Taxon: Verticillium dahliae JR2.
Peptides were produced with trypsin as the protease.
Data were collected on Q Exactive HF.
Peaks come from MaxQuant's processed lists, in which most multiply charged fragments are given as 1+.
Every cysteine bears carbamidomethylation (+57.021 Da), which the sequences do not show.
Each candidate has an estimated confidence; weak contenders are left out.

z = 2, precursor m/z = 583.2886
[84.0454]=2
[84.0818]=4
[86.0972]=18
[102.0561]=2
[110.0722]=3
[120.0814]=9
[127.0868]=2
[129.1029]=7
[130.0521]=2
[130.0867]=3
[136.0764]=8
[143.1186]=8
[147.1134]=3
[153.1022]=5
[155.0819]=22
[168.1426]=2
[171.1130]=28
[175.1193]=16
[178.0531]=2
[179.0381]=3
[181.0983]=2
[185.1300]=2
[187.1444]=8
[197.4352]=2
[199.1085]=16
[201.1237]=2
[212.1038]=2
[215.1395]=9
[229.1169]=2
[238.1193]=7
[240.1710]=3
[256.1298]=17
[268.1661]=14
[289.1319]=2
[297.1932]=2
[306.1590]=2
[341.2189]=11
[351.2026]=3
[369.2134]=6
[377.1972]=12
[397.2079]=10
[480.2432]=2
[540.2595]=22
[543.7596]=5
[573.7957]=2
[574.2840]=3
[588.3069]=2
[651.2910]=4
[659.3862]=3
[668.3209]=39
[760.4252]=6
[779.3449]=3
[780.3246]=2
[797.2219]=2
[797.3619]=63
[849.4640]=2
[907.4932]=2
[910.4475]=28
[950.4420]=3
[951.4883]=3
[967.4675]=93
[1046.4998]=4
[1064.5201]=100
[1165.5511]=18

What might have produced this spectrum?
TPGLEQYAMR
Est. probability: 99%

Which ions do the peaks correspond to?
imm. E-H2O (84.0454), imm. L/I (86.0972), imm. E (102.0561), internal PG-CO (127.0868), imm. Y (136.0764), internal PG (155.0819), a2 (171.1130), y1 (175.1193), b2-H2O (181.0983), b2 (199.1085), b3-H2O (238.1193), b3 (256.1298), internal PGL (268.1661), y2-NH3 (289.1319), y2 (306.1590), a4 (341.2189), b4-H2O (351.2026), b4 (369.2134), y3 (377.1972), internal PGLE (397.2079), b5-H2O (480.2432), y4 (540.2595), p-H2O++ (574.2840), y5-NH3 (651.2910), y5 (668.3209), y6-H2O (779.3449), y6 (797.3619), y7 (910.4475), y8-NH3 (950.4420), y8 (967.4675), y9 (1064.5201)

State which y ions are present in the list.
y1, y2, y3, y4, y5, y6, y7, y8 and y9.